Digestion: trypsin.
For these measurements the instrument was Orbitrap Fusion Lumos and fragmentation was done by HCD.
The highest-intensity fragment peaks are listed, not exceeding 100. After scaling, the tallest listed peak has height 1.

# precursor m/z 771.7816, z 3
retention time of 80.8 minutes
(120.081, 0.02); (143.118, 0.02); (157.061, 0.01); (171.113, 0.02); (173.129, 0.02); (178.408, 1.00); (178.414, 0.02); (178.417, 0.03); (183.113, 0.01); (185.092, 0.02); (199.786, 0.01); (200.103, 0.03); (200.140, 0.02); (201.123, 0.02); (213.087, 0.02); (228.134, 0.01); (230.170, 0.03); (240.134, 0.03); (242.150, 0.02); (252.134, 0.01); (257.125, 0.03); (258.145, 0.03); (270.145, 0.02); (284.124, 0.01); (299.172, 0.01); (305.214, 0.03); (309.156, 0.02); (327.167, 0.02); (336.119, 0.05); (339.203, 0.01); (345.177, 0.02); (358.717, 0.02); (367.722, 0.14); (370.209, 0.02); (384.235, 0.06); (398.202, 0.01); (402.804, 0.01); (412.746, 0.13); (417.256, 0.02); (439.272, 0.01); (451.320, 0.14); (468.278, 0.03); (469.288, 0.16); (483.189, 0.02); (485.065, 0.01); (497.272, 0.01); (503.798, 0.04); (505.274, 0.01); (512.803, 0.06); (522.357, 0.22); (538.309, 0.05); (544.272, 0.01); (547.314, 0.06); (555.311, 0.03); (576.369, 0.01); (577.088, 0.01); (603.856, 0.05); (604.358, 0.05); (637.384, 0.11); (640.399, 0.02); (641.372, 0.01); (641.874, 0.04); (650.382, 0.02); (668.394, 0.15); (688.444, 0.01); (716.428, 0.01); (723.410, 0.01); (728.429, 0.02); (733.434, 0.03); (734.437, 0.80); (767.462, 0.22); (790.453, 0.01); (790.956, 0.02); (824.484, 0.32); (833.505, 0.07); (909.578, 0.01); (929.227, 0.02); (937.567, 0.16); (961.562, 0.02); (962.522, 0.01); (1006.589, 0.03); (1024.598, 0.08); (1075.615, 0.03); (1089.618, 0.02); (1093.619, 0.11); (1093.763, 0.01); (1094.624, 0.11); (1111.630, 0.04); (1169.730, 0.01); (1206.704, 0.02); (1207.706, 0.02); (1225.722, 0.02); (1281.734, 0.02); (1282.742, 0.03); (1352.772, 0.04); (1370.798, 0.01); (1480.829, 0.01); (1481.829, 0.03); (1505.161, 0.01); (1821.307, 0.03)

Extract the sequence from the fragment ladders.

Precursor: m/z 771.7816; charge: 3+; neutral mass: 2312.323 Da.

y series, C-terminal residue first, counted from water plus a proton (19.018):
y1 451.320: +432.302 = K(+304.21)
y2 522.357: +71.037 = A
y3 637.384: +115.027 = D
y4 734.437: +97.053 = P
y5 833.505: +99.068 = V
y6 961.562: +128.057 = Q
y? 1089.618: +128.056 = a gap that could be Q, or A + G
Between the last y ion and the whole peptide (MH+): 1223.71 = an unread stretch

b ladder, read from the N-terminal end, beginning with a proton (1.007):
b1 468.278: +467.271 = Y with the terminal +304.21
b2 555.311: +87.033 = S
b3 668.394: +113.083 = L/I
b4 767.462: +99.068 = V
b5 824.484: +57.022 = G
b6 937.567: +113.083 = L/I
b7 1024.598: +87.031 = S
b8 1111.630: +87.032 = S
b10 1281.734: +170.104 = a gap that could be A + V, or G + L/I
b11 1352.772: +71.038 = A
b12 1480.829: +128.057 = Q

Across the two ladders, b 1111.630 to the complement of y 1089.618: 113.09 = L/I
Across the two ladders, b 1281.734 to the complement of y 1089.618: 57.01 = G

matched_peptide = (+304.21)-YSIVGLSSLGAQVPDAK(+304.21); calculated_mass = 2312.324 Da. Caveat: nothing in these steps tells L from I.

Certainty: 0.99
Fragment annotation: internal GL-28 at 143.118 | internal GL at 171.113 | internal SI-28 at 173.129 | internal SI-18 at 183.113 | internal PD-28 at 185.092 | internal AQ at 200.103 | internal QV-28 at 200.140 | internal SI at 201.123 | internal PD at 213.087 | internal QV at 228.134 | internal GLS-18 at 240.134 | internal LGA at 242.150 | internal GAQ at 257.125 | internal GLS at 258.145 | internal PDA at 284.124 | internal AQV at 299.172 | whole tag at 305.214 | internal GLSS at 345.177 | y4-18^2+ at 358.717 | y4^2+ at 367.722 | internal LGAQ at 370.209 | y5^2+ at 417.256 | y1 at 451.320 | b1 at 468.278 | y2 at 522.357 | b2 at 555.311 | y3 at 637.384 | a3 at 640.399 | b3-18 at 650.382 | b3 at 668.394 | y4-18 at 716.428 | y4 at 734.437 | b4 at 767.462 | b5 at 824.484 | y5 at 833.505 | a6 at 909.578 | b6 at 937.567 | y6 at 961.562 | b7-18 at 1006.589 | b7 at 1024.598 | y8 at 1089.618 | b8-18 at 1093.619 | b8-18 M+1 at 1094.624 | b8 at 1111.630 | b9-18 at 1206.704 | b9-18 M+1 at 1207.706 | b10 at 1281.734 | b10 M+1 at 1282.742 | b11 at 1352.772 | b12 at 1480.829